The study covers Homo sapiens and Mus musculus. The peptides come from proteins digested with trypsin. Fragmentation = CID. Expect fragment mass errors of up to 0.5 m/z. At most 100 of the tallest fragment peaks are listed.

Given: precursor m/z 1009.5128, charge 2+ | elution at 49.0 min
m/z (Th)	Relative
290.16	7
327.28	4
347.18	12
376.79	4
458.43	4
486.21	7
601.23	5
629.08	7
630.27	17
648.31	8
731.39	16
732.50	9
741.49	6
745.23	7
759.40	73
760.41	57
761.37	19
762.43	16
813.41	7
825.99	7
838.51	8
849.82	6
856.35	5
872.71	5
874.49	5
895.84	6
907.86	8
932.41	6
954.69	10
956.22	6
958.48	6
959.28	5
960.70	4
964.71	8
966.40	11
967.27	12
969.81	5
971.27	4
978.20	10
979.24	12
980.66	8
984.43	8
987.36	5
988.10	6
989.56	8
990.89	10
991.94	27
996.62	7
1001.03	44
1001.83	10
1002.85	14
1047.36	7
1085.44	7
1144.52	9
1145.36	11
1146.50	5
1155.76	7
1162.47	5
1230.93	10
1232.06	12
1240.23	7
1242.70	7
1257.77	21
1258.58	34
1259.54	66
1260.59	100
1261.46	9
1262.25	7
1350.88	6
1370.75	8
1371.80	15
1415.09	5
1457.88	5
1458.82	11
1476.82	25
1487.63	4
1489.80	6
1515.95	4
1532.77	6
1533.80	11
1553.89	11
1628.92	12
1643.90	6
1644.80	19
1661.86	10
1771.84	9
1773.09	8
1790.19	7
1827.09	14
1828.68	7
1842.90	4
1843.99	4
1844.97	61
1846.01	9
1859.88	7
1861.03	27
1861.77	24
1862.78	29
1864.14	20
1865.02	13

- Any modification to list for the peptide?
  Yes, the peptide bears a TMT 6/10/11-plex tag on the N-terminus and carbamidomethylation on C7.

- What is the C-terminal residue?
  Residue: arginine (R).

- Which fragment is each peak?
  y2 at 290.16; y3 at 347.18; y6 at 648.31; y8 at 874.49; y10 at 1162.47; y11 at 1259.54; y14 at 1532.77; b2 at 486.21; b5 at 759.40; b8 at 1144.52; b9 at 1257.77; b10 at 1370.75; y9-H2O at 984.43; y11-NH3 at 1242.70; b5-H2O at 741.49; b6-H2O at 838.51; b12-NH3 at 1553.89; a2 at 458.43; a5 at 731.39

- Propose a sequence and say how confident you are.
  {"[+229.1629]-QQGSEPC[+57.0215]QILSLTGDR": "secure, 99%"}

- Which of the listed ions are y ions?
  y2, y3, y6, y8, y10, y11 and y14.

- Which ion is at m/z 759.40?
  The ion at m/z 759.40 is b5, corresponding to the first 5 residues (QQGSE), charge 1+.

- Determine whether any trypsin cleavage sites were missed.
  No, none.

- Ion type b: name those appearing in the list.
  b2, b5, b8, b9 and b10.